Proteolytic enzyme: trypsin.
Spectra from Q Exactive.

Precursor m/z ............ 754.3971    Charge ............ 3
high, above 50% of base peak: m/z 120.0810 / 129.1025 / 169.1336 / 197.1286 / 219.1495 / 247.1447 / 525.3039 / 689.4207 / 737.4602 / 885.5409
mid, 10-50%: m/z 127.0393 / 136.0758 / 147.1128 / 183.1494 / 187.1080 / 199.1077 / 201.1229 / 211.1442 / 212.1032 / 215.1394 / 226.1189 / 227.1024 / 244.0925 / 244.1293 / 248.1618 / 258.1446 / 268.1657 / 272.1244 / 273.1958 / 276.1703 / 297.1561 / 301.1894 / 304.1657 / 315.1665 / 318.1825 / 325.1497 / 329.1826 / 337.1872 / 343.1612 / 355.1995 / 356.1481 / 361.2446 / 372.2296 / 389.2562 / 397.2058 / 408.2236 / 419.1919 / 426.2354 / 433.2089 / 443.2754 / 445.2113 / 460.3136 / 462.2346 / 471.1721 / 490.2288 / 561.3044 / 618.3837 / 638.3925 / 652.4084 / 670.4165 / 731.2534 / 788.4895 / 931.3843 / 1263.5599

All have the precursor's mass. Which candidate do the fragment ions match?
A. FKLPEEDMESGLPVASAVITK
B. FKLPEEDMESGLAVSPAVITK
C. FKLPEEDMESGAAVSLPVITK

Choose A, FKLPEEDMESGLPVASAVITK.

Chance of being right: 99%
Peaks accounted for:
y(9): 885.5409
y(7): 689.4207
y(1)-H2O: 129.1025
immonium F: 120.0810
int(PVASAV): 525.3039
int(PVASA): 426.2354
int(PEED): 471.1721
int(GLP): 268.1657
y(9)²⁺: 443.2754
int(VASA): 329.1826
y(2): 248.1618
y(8): 788.4895
y(6): 618.3837
y(3): 361.2446
int(PEE): 356.1481
int(SGL): 258.1446
b(2): 276.1703
y(4): 460.3136
int(SGLP): 355.1995
int(PEEDME): 731.2534
y(1): 147.1128
b(11): 1263.5599
b(3): 389.2562
b(3)-NH3: 372.2296